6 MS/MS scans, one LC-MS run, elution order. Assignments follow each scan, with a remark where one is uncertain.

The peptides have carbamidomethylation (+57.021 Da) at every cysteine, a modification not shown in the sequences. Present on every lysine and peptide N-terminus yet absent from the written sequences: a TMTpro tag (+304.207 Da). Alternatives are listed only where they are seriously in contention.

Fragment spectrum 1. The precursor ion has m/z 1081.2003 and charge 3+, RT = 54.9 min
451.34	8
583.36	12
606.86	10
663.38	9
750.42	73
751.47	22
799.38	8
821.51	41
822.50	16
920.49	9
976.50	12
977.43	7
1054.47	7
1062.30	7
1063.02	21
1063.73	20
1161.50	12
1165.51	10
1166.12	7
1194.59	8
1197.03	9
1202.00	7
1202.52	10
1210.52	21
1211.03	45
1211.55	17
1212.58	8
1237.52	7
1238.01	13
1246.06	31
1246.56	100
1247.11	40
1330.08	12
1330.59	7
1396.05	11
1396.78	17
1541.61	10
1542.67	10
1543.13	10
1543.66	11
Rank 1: YDAANHHVISNASCTTNCVAPMAK selected as M+1
Confidence: 0.95
Could also be: none
Formula: C124[13C]14H220N36[15N]4O43S3
Intensity explained: 58%
Assignments: y1 (451.34), b2 (583.36), b8++ (606.86), b9++ (663.38), y4 (750.42), y4 13C (751.47), b12++ (799.38), y5 (821.51), y6 (920.49), b6 (976.50), b6 13C (977.43), b18++ (1161.50), y8 or b8-H2O (1194.59), b19++ (1211.03), b20++ (1246.56), y22++ (1330.08), b23++ (1396.05), y10 (1396.78)

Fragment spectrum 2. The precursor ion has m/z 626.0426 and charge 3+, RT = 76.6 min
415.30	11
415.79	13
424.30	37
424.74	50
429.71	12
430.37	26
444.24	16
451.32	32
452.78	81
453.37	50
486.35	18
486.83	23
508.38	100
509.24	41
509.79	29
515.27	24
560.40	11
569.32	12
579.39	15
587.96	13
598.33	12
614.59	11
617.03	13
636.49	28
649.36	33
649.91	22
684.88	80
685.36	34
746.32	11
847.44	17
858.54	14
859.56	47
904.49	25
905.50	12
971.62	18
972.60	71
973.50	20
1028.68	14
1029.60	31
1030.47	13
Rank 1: N[+0.9840]GIVGIIGPNGAGK
Confidence: 0.90
Could also be: none
Formula: C71[13C]14H144N18[15N]4O24
Precursor mass error: -0.8 ppm
Intensity explained: 67%
Assignments: y6++ (424.30), y1 (451.32), y7++ (452.78), b7++ (486.83), y2 (508.38), y2 13C (509.24), y8++ (509.79), b8++ (515.27), y3 (579.39), y4 (636.49), b11++ (649.36), b12++ (684.88), b5 (746.32), y6 (847.44), b6 (859.56), y7 (904.49), y7 13C (905.50), b7 (972.60), b7 13C (973.50), b8 (1029.60), b8 13C (1030.47)

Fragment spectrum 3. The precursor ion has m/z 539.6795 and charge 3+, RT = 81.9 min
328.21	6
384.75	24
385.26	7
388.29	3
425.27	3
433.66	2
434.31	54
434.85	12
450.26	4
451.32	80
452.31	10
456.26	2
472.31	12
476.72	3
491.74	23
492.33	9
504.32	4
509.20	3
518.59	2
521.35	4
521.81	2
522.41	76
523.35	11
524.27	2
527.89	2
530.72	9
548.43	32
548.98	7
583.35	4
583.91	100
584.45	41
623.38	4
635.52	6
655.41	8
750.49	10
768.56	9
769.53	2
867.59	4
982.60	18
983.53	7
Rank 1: PGPVLVDIAK
Confidence: 0.99
Could also be: none
Formula: C63[13C]14H131N13[15N]4O19
Precursor mass error: +0.5 ppm
Intensity explained: 77%
Assignments: b5++ (384.75), b6++ (434.31), y1 (451.32), y1 13C (452.31), b7++ (491.74), y2-H2O (504.32), y2 (522.41), y2 13C (523.35), b8++ (548.43), b9++ (583.91), y3 (635.52), b4 (655.41), y4 (750.49), b5 (768.56), b5 13C (769.53), b6 (867.59), b7 (982.60), b7 13C (983.53)

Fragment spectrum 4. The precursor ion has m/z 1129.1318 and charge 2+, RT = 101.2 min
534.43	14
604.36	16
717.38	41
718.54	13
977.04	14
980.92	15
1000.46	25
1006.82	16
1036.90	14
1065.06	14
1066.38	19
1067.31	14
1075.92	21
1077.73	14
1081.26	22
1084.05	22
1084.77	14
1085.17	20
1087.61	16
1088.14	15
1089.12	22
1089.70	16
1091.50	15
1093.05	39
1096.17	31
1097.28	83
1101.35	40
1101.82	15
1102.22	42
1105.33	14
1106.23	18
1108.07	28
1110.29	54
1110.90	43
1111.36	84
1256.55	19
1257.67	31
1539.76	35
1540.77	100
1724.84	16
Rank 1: LDALPADSAVELLALGGGGGR selected as M+1
Confidence: 0.80
Could also be: none
Assignments: b3 (604.36), b4 (717.38), b4 13C (718.54), b7 (1000.46), b8 (1087.61), y14 (1256.55), b10 (1257.67), y17 (1539.76)

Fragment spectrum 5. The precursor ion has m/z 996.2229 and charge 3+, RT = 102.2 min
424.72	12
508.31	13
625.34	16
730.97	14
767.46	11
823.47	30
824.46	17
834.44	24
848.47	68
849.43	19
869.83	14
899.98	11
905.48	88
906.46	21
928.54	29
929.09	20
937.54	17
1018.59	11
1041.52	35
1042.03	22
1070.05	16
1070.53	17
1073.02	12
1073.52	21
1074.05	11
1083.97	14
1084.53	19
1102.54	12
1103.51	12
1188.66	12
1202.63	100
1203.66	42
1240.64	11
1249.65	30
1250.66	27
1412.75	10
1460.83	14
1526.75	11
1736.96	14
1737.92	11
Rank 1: ALDGVDLDVPEGTVLGLLGPN[+0.9840]GAGK
Confidence: 0.80
Could also be: none
Assignments: y6++ (424.72), y2 (508.31), b14-H2O++ (834.44), y6 (848.47), y6 13C (849.43), b15++ (899.98), y7 (905.48), y7 13C (906.46), b16++ (928.54), y8 (1018.59), b18++ (1041.52), b19++ (1070.53), y10 (1188.66), b9 (1202.63), b9 13C (1203.66), b23++ or y23-H2O++ (1240.64), y23++ (1249.65)

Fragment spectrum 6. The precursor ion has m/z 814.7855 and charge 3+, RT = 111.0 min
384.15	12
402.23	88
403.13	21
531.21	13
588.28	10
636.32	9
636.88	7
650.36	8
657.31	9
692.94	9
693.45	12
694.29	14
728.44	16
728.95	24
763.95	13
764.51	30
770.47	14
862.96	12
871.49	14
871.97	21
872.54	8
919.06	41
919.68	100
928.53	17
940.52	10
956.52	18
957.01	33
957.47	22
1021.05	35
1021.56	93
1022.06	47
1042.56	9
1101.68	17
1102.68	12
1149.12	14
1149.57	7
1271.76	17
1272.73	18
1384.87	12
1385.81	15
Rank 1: LVDIGEAVGIIAAQSIGEPGTQ
Confidence: 0.90
Could also be: none
Formula: C101[13C]7H181N25[15N]2O36
Precursor mass error: +0.4 ppm
Intensity explained: 53%
Assignments: y4-H2O (384.15), y4 (402.23), y4 13C (403.13), y5 (531.21), y6 (588.28), b10++ (636.88), b11++ (692.94), b12++ (728.44), b13++ (763.95), y8-H2O (770.47), b15++ (871.97), b16-H2O++ (919.06), b16++ (928.53), b17++ (957.01), b18++ (1021.56), b8 (1101.68), b8 13C (1102.68), b21++ (1149.12), b10 (1271.76), b11 (1384.87)

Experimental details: Species of origin: Streptomyces formicae. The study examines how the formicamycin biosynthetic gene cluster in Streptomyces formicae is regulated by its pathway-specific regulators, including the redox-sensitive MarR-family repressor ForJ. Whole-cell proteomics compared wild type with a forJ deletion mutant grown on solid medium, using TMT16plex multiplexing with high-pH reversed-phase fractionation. Conditions of this sample: material: whole-cell biomass; medium: SFM agar; time: 5 days growth. The protease used was trypsin. Spectra were acquired by CID fragmentation; the instrument was Orbitrap Eclipse. Low-resolution MS/MS; allow 0.5 m/z on fragment masses.